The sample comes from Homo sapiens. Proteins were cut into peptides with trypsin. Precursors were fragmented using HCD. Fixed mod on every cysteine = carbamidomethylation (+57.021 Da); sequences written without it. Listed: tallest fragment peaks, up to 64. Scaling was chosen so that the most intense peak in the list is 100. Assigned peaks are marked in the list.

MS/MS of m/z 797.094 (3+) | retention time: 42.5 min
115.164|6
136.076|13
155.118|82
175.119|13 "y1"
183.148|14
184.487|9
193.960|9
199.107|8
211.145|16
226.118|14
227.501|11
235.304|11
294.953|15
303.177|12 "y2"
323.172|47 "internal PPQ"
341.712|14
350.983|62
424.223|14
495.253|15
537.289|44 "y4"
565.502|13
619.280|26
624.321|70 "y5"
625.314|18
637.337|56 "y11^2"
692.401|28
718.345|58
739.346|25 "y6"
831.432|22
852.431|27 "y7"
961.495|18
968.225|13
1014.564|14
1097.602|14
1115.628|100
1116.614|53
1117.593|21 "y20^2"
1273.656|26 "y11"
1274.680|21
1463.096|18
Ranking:
1. [Acetyl]-IPIPETPPQTPPQVLDSPHQR, probability 90%
Chemical formula: C107H169N29O33
Monoisotopic mass: 2388.2438 Da